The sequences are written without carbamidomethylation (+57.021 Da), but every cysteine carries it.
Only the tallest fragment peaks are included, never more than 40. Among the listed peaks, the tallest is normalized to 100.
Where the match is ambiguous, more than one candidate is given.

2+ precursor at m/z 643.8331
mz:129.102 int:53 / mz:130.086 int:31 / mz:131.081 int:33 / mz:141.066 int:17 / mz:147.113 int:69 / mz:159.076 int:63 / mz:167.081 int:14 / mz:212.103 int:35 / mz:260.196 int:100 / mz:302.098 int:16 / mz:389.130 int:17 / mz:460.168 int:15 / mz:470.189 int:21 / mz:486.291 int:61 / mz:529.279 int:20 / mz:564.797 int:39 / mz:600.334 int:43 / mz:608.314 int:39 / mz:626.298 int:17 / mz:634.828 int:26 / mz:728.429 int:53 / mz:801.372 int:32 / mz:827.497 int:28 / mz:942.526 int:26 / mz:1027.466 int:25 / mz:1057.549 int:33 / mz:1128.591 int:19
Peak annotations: 147.113 is y1 +K, 260.196 is y2 +L, 486.291 is y4 +PE, 600.334 is y5 +N, 728.429 is y6 +K, 827.497 is y7 +V, 942.526 is y8 +D, 1057.549 is y9 +D, 529.279 is y9²⁺, 1128.591 is y10 +A, 564.797 is y10²⁺, 608.314 is y11²⁺ +S, 159.076 is b2 +AS, 460.168 is b5 +ADD, 801.372 is b8 +VKN, 1027.466 is b10 +PE, 129.102 is y1-H2O, 130.086 is y1-NH3, 141.066 is b2-H2O, 212.103 is b3-H2O, 131.081 is a2, 634.828 is precursor-H2O²⁺, 302.098 is internal ADD, 389.130 is internal SADD
Candidates:
* ASADDVKNPELK (99%)
Mods: none
Chemical formula: C54H91N15O21
Monoisotopic mass: 1285.6514 Da
Precursor error: +0.2 ppm
Intensity explained: 94%
Bonds covered: 10 of 11
Precursor neutral mass: 1285.652 Da
Order not shown by the fragments: P9-E10

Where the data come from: The digesting enzyme was trypsin. Instrument used: Orbitrap Astral.